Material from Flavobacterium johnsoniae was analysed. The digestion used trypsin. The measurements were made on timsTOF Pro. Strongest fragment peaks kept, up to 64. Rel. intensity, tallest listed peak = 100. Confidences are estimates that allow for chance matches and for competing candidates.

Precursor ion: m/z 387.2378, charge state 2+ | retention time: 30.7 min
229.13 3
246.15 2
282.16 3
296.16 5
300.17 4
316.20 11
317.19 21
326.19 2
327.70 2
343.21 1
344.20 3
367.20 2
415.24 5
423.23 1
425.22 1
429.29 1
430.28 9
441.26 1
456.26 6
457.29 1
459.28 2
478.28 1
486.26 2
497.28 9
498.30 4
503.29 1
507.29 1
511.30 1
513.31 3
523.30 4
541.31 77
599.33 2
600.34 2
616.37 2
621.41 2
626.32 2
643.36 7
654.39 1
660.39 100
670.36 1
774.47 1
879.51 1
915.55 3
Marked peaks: 246.15 y2; 317.19 y3; 430.28 y4; 513.31 y5; 660.39 y6; 344.20 b3; 229.13 y2-NH3; 300.17 y3-NH3; 643.36 y6-NH3; 326.19 b3-H2O; 316.20 a3; 415.24 int FT(-18.01)IA
Ranked matches:
- LFT(-18.01)IAAR | probable
Error: +1.9 ppm
Explained intensity: 54%
Bonds covered: 5 of 6
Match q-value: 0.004
Neutral mass: 772.461 Da